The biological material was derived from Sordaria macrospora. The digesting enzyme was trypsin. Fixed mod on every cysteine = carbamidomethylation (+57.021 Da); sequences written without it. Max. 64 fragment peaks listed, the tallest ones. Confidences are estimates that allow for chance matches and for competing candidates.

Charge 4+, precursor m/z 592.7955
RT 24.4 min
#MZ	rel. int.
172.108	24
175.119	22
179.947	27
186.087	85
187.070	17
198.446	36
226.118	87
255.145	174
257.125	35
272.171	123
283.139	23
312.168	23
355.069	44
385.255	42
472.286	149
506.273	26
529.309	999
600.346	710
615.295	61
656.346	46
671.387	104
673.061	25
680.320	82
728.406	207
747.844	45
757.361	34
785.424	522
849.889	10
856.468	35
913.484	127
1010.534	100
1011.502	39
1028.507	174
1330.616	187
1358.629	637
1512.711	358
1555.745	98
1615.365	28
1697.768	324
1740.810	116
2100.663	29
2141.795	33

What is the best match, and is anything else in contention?
* VRREDLSGDGSGEPGAGGAAGSLPR (almost certain, 99%)

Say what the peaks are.
175.119 y1, 272.171 y2, 385.255 y3, 472.286 y4, 529.309 y5, 600.346 y6, 671.387 y7, 728.406 y8, 785.424 y9, 1010.534 y12, 656.346 b5, 856.468 b7, 913.484 b8, 1028.507 b9, 615.295 b12++, 1358.629 b13, 1512.711 b15, 1697.768 b18, 255.145 y2-NH3, 747.844 b15-H2O++, 186.087 int. GAG, 187.070 int. GE, 226.118 int. PGA, 257.125 int. AGGA, 283.139 int. PGAG

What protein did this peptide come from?
Uncharacterized protein (SMACR_07382, A0A8S8ZNN9), residues 335 to 359.

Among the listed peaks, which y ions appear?
y1, y2, y3, y4, y5, y6, y7, y8, y9 and y12.